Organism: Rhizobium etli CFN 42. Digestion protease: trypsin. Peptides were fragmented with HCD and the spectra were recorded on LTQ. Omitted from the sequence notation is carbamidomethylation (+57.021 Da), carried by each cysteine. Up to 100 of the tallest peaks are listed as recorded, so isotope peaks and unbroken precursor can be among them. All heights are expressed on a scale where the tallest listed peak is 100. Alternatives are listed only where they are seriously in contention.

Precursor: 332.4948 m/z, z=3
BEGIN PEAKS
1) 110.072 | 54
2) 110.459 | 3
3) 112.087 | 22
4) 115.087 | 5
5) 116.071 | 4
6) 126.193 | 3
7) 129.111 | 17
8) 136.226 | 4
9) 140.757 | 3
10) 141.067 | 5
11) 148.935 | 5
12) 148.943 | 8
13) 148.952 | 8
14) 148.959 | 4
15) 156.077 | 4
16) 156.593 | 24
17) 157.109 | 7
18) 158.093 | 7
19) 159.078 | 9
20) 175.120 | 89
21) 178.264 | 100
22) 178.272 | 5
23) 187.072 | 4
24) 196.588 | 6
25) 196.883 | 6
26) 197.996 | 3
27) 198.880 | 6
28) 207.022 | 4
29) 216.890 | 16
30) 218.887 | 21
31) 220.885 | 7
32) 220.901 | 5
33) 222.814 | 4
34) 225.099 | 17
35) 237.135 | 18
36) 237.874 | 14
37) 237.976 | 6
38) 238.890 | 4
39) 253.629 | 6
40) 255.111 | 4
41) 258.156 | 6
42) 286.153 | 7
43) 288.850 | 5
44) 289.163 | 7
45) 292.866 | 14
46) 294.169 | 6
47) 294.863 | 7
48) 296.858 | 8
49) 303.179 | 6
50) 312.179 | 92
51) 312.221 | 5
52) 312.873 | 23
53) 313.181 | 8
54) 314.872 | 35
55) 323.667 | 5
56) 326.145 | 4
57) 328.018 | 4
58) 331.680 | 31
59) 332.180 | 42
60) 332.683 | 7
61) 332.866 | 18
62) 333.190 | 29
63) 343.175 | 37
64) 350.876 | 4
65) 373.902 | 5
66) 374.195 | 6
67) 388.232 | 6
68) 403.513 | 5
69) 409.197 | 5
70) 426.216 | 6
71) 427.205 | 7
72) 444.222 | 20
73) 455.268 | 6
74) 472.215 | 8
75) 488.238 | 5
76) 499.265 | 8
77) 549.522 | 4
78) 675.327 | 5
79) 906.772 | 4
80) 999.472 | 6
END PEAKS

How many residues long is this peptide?
The peptide is 8 residues long.

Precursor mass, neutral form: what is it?
994.463 Da, found by subtracting 1.00728 from the m/z and multiplying the difference by 3.

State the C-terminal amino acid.
That is arginine (R).

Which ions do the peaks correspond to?
175.120 -> y1 +R; 312.179 -> y2 +H; 156.593 -> y2^2; 427.205 -> y3 +D; 187.072 -> b2 +GE; 343.175 -> b3 +R; 472.215 -> b4 +E; 157.109 -> y1-H2O; 158.093 -> y1-NH3; 294.169 -> y2-H2O; 409.197 -> y3-H2O; 253.629 -> y4-H2O^2; 326.145 -> b3-NH3; 159.078 -> a2; 444.222 -> a4; 110.072 -> immonium H; 112.087 -> immonium R-NH3; 313.181 -> y2 M+1

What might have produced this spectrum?
GEREPDHR, probability 0.98

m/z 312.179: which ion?
m/z 312.179 corresponds to y2, i.e. the last 2 residues (HR), charge 1+.

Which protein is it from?
Hydrolase protein, MutT/nudix family (RHE_CH03062, Q2K5Q7), residues 175 to 182.

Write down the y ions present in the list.
y1, y2 and y3.

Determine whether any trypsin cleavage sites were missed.
The missed-cleavage count is 1, with no cut after R3.